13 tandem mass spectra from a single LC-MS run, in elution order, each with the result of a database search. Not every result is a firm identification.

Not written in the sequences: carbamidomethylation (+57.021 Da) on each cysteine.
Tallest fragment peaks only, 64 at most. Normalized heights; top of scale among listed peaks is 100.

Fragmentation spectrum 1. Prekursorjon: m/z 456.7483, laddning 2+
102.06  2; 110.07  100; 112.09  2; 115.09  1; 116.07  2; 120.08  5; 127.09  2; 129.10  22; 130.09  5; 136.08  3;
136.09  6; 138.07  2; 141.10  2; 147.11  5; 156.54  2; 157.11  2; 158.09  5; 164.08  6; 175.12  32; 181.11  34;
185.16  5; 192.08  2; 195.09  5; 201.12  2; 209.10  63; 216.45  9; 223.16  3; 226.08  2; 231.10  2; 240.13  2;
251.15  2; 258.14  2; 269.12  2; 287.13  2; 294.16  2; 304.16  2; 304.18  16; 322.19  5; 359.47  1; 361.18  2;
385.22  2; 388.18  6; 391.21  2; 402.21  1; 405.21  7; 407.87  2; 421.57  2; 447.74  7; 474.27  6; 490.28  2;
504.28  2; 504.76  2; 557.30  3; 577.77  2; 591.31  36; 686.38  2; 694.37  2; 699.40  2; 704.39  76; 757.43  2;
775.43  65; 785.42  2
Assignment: HAISVTER (very high, 98%)
Error: -0.5 ppm
Order taken from the database: none
Annotation: {"E immonium": 102.06, "H immonium": 110.07, "R-17 immonium": 112.09, "y1-18": 157.11, "y1-17": 158.09, "y1": 175.12, "a2": 181.11, "internal IS": 201.12, "b2": 209.10, "internal TE": 231.10, "y2-17": 287.13, "y2": 304.16, "b3-18": 304.18, "b3": 322.19, "y3-17": 388.18, "b4-18": 391.21, "y3": 405.21, "p-18^2+": 447.74, "b5-18": 490.28, "y4": 504.28, "y5": 591.31, "y6-18": 686.38, "y6": 704.39, "y7-18": 757.43, "y7": 775.43}

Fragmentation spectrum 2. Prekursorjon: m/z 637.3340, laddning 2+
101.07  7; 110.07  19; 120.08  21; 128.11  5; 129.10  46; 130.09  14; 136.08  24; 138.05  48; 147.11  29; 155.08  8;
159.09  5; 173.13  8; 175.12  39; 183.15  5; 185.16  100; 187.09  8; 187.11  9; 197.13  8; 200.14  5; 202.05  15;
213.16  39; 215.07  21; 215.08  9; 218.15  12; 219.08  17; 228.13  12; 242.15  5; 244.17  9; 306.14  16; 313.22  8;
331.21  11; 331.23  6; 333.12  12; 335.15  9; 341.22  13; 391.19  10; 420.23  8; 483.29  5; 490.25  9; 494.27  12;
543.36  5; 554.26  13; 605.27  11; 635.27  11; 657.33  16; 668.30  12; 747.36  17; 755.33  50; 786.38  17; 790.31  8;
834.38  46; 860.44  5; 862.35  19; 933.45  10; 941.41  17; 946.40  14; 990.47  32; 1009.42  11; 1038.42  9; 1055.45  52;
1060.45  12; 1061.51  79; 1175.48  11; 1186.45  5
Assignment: VIAGVSQEDEVK (very high, 98%)
Error: -2.1 ppm
Order taken from the database: V1-I2, S6-E8, D9-V11
Annotation: {"Q immonium": 101.07, "y1-18": 129.10, "y1-17": 130.09, "y1": 147.11, "a2": 185.16, "b2": 213.16, "internal AGV": 228.13, "internal IAG": 242.15, "a4": 313.22, "b4": 341.22, "y4": 490.25, "y7": 834.38, "y8": 933.45, "y9": 990.47, "y10": 1061.51}

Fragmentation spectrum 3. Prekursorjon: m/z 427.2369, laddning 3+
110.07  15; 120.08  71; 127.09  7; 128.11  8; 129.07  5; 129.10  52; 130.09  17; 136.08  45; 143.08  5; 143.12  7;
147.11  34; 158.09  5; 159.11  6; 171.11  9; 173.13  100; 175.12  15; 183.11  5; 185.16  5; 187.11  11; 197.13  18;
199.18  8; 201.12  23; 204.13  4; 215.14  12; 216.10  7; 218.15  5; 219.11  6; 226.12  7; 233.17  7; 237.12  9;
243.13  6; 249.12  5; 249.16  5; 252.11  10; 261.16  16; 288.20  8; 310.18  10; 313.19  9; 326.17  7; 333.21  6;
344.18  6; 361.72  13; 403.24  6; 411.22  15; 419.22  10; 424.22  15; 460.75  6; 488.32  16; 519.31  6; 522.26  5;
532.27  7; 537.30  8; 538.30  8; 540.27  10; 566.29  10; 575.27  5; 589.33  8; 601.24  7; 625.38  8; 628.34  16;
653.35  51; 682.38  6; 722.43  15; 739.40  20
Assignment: not identified

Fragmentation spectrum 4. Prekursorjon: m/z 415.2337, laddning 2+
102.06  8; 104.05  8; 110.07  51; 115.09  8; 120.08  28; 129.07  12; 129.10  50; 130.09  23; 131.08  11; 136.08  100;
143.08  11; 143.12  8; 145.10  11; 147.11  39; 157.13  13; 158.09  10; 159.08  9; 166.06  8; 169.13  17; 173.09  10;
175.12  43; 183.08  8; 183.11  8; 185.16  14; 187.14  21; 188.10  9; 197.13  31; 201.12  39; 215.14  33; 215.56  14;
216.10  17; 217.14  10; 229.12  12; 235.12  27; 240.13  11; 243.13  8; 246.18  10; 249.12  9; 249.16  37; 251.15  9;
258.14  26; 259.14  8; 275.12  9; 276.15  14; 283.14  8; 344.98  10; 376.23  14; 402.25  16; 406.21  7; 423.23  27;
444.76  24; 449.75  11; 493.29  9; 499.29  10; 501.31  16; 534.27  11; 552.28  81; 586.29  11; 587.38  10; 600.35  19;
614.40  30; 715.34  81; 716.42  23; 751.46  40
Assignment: unknown

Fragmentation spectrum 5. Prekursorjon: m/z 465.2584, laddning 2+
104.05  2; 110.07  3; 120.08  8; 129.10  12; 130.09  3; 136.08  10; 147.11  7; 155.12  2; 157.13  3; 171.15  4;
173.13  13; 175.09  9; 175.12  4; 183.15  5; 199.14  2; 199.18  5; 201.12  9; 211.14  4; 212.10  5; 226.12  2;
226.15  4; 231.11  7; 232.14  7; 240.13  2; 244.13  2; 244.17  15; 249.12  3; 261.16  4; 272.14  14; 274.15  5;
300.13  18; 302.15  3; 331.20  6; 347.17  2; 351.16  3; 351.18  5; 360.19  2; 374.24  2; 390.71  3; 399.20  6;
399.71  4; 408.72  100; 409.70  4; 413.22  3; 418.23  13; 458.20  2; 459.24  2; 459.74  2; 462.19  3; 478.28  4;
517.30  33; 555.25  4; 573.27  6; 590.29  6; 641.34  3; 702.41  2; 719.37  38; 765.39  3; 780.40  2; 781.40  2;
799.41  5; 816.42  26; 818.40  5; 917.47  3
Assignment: none found

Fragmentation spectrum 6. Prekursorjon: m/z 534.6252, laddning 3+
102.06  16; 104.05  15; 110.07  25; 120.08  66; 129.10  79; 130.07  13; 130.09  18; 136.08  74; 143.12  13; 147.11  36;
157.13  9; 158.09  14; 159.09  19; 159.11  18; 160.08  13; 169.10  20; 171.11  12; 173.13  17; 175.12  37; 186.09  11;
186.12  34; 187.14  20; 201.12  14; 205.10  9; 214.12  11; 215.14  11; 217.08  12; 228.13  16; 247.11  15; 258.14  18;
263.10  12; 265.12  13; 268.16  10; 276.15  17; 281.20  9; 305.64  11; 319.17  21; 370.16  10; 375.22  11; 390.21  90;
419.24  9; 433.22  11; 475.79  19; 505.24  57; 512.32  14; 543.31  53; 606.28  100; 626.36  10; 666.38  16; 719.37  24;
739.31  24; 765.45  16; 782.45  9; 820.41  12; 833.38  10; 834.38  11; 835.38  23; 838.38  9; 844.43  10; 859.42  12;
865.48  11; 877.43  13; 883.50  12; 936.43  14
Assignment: none found

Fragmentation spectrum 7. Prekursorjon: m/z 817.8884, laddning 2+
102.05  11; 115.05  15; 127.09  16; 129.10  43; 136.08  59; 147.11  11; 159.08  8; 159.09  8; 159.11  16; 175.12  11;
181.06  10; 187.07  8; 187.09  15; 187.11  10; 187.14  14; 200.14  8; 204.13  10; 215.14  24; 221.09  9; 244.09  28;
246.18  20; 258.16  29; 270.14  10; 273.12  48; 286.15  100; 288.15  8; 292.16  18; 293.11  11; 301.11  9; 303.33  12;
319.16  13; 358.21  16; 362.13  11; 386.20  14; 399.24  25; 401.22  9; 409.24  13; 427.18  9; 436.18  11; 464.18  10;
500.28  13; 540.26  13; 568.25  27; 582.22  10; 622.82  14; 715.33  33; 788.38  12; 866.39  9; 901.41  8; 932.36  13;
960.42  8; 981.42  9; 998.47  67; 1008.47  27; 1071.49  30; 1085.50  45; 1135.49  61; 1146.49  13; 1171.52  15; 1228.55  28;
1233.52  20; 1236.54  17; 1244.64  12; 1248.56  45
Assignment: not identified

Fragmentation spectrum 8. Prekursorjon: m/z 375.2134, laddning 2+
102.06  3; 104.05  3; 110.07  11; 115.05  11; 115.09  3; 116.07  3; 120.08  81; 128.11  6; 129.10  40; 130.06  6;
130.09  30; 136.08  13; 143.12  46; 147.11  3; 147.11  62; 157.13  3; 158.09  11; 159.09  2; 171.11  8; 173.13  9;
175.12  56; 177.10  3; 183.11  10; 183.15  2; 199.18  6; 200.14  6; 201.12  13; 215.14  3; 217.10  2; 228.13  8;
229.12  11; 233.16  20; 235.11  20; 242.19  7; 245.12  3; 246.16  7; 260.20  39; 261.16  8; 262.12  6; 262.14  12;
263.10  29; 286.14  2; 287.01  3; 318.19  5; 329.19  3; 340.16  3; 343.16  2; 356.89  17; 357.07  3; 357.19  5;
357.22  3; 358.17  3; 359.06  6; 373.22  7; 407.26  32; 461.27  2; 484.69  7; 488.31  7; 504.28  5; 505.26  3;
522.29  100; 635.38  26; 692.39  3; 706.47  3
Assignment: GGLDFLK (high, 95%)
Error: +0.4 ppm
Order taken from the database: none
Annotation: {"b2": 115.05, "F immonium": 120.08, "y1-18": 129.10, "y1-17": 130.09, "internal GL-28": 143.12, "y1": 147.11, "internal GL": 171.11, "a3": 200.14, "internal LD-28": 201.12, "b3": 228.13, "internal LD": 229.12, "internal FL-28": 233.16, "internal DF-28": 235.11, "y2-18": 242.19, "y2": 260.20, "internal FL": 261.16, "internal DF": 263.10, "internal GLD": 286.14, "y5^2+": 318.19, "b4": 343.16, "y3": 407.26, "y4-18": 504.28, "y4-17": 505.26, "y4": 522.29, "y5": 635.38, "y6": 692.39}

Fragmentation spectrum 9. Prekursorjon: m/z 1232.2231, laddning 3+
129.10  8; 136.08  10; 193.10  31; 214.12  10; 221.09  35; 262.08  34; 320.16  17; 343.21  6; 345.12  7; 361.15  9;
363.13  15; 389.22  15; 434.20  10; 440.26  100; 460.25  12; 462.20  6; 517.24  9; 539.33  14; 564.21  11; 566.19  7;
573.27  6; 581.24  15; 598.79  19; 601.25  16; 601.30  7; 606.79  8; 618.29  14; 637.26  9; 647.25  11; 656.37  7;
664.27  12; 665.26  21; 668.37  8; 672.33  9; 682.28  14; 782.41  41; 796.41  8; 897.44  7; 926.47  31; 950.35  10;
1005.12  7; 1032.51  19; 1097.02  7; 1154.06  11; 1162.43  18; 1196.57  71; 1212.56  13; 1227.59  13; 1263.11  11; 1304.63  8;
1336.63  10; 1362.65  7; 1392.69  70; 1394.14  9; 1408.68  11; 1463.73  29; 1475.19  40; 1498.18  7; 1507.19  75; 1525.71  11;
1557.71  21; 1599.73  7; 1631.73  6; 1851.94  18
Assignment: no confident match

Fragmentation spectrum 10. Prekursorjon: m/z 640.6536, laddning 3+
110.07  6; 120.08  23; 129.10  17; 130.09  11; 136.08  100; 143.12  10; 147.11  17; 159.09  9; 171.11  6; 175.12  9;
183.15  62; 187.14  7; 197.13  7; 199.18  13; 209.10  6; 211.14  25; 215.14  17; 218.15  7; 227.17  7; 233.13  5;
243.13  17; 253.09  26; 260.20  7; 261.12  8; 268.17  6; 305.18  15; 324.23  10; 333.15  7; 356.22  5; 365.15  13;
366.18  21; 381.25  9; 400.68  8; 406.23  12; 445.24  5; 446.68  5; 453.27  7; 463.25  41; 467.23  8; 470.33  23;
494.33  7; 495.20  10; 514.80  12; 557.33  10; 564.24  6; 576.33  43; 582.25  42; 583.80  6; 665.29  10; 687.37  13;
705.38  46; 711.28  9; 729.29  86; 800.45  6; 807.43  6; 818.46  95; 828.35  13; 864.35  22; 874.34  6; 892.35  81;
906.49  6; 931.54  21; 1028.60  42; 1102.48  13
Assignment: DHLTDM(ox)YPILELGTSAK (very high, 99%)
Error: +2.3 ppm
Order taken from the database: D1-H2
Annotation: {"H immonium": 110.07, "y1-18": 129.10, "y1-17": 130.09, "Y immonium": 136.08, "internal LG-28": 143.12, "y1": 147.11, "internal LG": 171.11, "internal PI-28": 183.15, "internal LT-28": 187.14, "internal LT-18": 197.13, "internal IL-28": 199.18, "internal PI": 211.14, "internal LT": 215.14, "y2": 218.15, "internal IL": 227.17, "internal YP-28": 233.13, "internal LE": 243.13, "b2": 253.09, "internal YP": 261.12, "y3": 305.18, "internal PIL": 324.23, "internal ILE": 356.22, "b6^2+": 365.15, "b3": 366.18, "y4": 406.23, "y5-18": 445.24, "b7^2+": 446.68, "internal PILE": 453.27, "y5": 463.25, "b4": 467.23, "b8^2+": 495.20, "y10^2+": 514.80, "b5-18": 564.24, "y6": 576.33, "b5": 582.25, "b6-64": 665.29, "y7-18": 687.37, "y7": 705.38, "b6-18": 711.28, "b6": 729.29, "y8-18": 800.45, "y8": 818.46, "b7-64": 828.35, "a7": 864.35, "b7-18": 874.34, "b7": 892.35, "y9": 931.54, "y10": 1028.60, "b9": 1102.48}

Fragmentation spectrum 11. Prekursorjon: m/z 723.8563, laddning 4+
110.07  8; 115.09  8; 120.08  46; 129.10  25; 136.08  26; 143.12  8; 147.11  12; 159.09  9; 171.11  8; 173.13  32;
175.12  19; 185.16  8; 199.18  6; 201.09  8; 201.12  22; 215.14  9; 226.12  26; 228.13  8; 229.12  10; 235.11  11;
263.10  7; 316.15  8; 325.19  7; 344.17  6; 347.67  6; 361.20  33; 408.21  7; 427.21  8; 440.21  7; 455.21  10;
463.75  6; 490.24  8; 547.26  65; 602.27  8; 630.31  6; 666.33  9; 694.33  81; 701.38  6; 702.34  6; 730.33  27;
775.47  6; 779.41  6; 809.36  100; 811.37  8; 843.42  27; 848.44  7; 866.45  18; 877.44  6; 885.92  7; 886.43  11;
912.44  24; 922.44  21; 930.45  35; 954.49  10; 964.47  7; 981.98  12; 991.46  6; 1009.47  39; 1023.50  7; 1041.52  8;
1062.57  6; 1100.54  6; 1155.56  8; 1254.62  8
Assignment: not identified

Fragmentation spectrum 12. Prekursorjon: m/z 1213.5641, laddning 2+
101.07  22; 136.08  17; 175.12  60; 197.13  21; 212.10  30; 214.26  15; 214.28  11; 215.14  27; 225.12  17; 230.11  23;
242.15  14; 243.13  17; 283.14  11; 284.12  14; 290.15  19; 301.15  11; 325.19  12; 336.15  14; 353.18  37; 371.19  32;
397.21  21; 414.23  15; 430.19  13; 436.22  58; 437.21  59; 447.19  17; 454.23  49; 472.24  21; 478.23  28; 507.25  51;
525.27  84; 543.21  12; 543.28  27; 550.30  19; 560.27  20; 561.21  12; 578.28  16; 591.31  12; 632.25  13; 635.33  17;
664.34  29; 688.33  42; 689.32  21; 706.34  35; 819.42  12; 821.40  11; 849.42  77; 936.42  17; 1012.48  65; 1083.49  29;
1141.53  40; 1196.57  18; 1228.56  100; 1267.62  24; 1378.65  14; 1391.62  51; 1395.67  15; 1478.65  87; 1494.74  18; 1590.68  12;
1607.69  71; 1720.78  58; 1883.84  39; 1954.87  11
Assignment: EIQTAYLESYSEYGQNIFDR (moderate, 70%) or EIQTAYLESYSEYGQNLFDR (very low, 30%)
Annotation (best match): {"Q immonium": 101.07, "Y immonium": 136.08, "y1": 175.12, "internal QT-18": 212.10, "a2": 215.14, "b2-18": 225.12, "internal QT": 230.11, "internal IQ": 242.15, "b2": 243.13, "internal QTA-18": 283.14, "y2": 290.15, "internal QTA": 301.15, "internal TAY": 336.15, "b3-18": 353.18, "b3": 371.19, "internal IQTA": 414.23, "y3": 437.21, "b4-18": 454.23, "b4": 472.24, "b5-18": 525.27, "internal YSEY": 543.21, "b5": 543.28, "y4": 550.30, "y5": 664.34, "b6-18": 688.33, "b6-17": 689.32, "b6": 706.34, "b7": 819.42, "y7": 849.42, "y8": 1012.48, "y18-18^2+": 1083.49, "y9": 1141.53, "y10": 1228.56, "y11": 1391.62, "y12": 1478.65, "y13": 1607.69, "y14": 1720.78, "y15": 1883.84, "y16": 1954.87}

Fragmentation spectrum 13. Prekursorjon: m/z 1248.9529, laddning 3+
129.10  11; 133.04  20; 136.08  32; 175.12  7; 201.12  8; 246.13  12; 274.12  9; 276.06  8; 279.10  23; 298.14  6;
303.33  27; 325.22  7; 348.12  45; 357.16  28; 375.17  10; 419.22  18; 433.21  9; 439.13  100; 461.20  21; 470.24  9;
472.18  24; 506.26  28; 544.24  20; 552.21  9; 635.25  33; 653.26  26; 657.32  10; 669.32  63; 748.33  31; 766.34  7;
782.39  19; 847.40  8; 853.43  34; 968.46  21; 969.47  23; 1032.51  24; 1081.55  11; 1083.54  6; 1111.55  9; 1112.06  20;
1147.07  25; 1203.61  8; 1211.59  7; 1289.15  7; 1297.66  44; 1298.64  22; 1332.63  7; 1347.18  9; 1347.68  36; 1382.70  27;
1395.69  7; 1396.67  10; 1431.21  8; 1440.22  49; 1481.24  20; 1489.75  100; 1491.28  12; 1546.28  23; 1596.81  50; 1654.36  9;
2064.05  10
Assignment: unassigned

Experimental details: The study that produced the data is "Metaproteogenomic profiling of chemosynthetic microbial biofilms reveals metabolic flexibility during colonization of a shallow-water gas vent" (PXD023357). Proteins were cut into peptides with trypsin.